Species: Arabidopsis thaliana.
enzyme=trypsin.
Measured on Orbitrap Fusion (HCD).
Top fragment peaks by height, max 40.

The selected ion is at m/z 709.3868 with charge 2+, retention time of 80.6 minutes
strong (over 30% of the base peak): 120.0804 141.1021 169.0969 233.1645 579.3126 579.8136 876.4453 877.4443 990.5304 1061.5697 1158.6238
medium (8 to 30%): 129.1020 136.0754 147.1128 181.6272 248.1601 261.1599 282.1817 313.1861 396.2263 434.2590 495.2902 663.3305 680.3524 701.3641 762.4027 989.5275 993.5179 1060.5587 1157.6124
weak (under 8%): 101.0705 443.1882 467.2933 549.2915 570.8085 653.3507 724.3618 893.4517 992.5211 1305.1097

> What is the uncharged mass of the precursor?
It is 1416.759 Da, since (m/z − 1.00728) × 2 gives that value.

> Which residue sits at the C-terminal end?
Lysine, symbol K.

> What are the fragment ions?
147.1128 is y1; 248.1601 is y2; 434.2590 is y4; 549.2915 is y5; 663.3305 is y6; 762.4027 is y7; 876.4453 is y8; 989.5275 is y9; 1060.5587 is y10; 1157.6124 is y11; 579.3126 is y11++; 261.1599 is b2; 129.1020 is y1-H2O; 570.8085 is y11-NH3++; 233.1645 is a2; 282.1817 is int PAI; 396.2263 is int PAIN; 443.1882 is int NVND; 495.2902 is int PAINV; 120.0804 is F immonium

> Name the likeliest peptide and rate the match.
LFPAINVNDSVTK 99%

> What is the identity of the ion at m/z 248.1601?
For m/z 248.1601, the assignment is y2: the last 2 residues (TK), charge 1+.